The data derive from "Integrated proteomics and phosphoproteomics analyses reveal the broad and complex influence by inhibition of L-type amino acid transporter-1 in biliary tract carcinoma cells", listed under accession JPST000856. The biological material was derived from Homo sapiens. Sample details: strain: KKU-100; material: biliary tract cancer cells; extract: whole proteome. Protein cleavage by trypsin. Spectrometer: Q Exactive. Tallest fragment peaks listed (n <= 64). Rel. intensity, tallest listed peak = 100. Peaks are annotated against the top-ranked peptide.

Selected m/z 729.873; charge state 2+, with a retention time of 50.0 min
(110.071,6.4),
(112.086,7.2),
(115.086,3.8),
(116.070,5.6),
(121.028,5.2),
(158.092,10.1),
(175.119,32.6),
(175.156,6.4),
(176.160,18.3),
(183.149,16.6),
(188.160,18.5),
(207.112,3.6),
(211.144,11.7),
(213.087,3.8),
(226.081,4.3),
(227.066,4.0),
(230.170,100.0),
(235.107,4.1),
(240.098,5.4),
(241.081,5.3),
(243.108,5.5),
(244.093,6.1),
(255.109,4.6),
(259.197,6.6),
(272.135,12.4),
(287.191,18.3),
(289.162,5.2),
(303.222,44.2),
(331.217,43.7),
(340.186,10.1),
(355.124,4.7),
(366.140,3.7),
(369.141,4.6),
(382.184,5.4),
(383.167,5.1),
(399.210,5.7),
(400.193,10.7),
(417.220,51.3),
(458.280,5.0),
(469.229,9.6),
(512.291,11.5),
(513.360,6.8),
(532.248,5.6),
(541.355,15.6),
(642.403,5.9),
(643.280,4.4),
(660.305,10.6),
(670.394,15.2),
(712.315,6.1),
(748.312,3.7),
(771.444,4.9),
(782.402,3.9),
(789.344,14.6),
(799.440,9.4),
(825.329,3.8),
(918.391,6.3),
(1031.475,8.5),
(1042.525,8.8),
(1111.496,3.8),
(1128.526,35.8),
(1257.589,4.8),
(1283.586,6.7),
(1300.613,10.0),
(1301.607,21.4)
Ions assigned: 175.119 = y1, 289.162 = y2, 417.220 = y3, 532.248 = y4, 660.305 = y5, 789.344 = y6, 918.391 = y7, 1031.475 = y8, 1128.526 = y9, 331.217 = b1, 541.355 = b3, 670.394 = b4, 799.440 = b5, 1042.525 = b7, 158.092 = y1-NH3, 272.135 = y2-NH3, 399.210 = y3-H2O, 400.193 = y3-NH3, 643.280 = y5-NH3, 1111.496 = y9-NH3, 303.222 = a1, 513.360 = a3, 642.403 = a4, 771.444 = a5, 183.149 = int PL-CO, 211.144 = int PL, 243.108 = int QN, 244.093 = int QD, 340.186 = int PLE, 469.229 = int PLEE, 712.315 = int PLEEQD, 112.086 = imm R-NH3, 230.170 = whole tag
What it could be:
1) (tmt)-TPLEEQDQNR 0.99
Modifications: a TMT 6/10/11-plex tag on the N-terminus
Molecular formula: C57[13C]4H100N17[15N]O23
Intensity explained: 71%
Cleavages seen: 9 of 9
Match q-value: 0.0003
From protein: Gamma-tubulin complex component 5 (TUBGCP5, Q96RT8)
Taxon: Homo sapiens
Neutral mass: 1457.731 Da